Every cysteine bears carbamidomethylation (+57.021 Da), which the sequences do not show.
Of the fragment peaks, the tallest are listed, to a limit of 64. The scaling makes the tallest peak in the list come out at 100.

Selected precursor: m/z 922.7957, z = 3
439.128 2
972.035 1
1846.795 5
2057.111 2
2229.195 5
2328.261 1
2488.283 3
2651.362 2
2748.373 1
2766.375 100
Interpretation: DYCVTANSKLVIITAGARQQEGESR
Confidence: 90%
Alternative assignments: none
PTMs: only the fixed ones
Chemical formula: C115H192N36O41S
Calculated mass: 2765.3766 Da
Mass error: -4.1 ppm
Matched intensity: 95%
Cleavages seen: 6 of 24
Stretches of unproven order: T5-A6, S8-R25
Interpreted peaks: y18^2 972.04, y19 2057.11, y21 2229.20, y22 2328.26, y23 2488.28, y24 2651.36, b3 439.13, precursor 2766.38

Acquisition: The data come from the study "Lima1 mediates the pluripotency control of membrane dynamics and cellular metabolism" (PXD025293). Taxonomy: Mus musculus. The digestion used trypsin. MS/MS acquired on timsTOF Pro. Peaks come from MaxQuant's processed lists, in which most multiply charged fragments are given as 1+.